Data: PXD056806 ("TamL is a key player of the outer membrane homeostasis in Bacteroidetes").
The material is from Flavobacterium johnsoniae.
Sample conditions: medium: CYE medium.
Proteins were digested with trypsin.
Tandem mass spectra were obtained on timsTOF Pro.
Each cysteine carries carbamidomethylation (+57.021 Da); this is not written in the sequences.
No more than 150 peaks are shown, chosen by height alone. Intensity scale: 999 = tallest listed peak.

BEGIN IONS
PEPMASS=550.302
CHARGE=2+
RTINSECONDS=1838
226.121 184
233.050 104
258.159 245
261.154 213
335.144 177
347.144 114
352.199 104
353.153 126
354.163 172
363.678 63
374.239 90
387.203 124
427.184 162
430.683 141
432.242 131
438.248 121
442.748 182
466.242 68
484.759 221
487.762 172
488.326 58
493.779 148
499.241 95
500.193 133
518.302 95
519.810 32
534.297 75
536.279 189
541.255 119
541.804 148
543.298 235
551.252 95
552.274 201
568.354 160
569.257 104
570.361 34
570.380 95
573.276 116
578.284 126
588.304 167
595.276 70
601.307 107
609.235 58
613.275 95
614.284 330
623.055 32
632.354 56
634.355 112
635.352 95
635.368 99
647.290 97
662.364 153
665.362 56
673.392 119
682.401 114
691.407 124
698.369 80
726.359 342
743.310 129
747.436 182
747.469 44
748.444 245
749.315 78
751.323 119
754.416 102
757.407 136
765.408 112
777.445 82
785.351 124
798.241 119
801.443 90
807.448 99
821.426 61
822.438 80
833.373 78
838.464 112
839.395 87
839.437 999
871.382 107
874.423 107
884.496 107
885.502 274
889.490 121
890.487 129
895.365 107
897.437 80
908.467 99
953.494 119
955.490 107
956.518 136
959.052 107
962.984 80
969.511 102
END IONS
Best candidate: GGTHIM[Oxidation]ILNK, 0.99
PTMs: oxidation on M6; Elemental formula: C47H82N14O14S; Calculated monoisotopic mass: 1098.5856 Da; Cleavages seen: 7 of 9; Measured neutral mass: 1098.589 Da
Peak assignments: 839.44 (b8), 726.36 (b7), 484.76 (y8-17(2+)), 261.15 (y2), 442.75 (y7(2+)), 747.44 (y6), 335.14 (b4-18), 353.15 (b4), 953.49 (b9), 634.36 (y5), 884.50 (y7), 613.28 (b6), 635.35 (y5+i), 374.24 (y3), 595.28 (b6-18), 466.24 (b5), 363.68 (b7(2+)), 821.43 (b8-18), 570.36 (y5-64)